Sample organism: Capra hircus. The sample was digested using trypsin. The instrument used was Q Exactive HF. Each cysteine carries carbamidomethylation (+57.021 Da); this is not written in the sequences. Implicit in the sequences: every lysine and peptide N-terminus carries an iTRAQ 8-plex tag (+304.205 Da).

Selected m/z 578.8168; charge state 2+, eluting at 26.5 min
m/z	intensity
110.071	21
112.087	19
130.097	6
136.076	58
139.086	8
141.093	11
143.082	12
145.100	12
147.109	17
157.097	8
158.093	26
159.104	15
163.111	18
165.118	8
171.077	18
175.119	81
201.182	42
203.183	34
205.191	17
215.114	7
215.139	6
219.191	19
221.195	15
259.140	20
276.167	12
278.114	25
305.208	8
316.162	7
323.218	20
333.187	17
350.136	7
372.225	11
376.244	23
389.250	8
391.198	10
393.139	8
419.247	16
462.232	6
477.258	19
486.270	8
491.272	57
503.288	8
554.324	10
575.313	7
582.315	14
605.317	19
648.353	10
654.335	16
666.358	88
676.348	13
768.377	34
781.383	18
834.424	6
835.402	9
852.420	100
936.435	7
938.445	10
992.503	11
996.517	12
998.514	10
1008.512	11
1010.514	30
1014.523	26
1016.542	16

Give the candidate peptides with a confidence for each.
ADYNLTR (99%)

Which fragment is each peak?
  666.358 y5
  175.119 y1
  136.076 Y immonium
  491.272 b2
  768.377 b4
  158.093 y1-NH3
  376.244 b1
  259.140 y2-NH3
  112.087 R-NH3 immonium
  781.383 y6
  654.335 b3
  276.167 y2
  372.225 y3-NH3
  648.353 y5-H2O
  391.198 y6^2
  389.250 y3
  486.270 y4-NH3
  503.288 y4
  393.139 int DYN

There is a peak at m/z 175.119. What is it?
The peak at m/z 175.119 is assigned to y1, which represents the last residue (R), charge 1+.

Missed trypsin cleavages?
None were missed.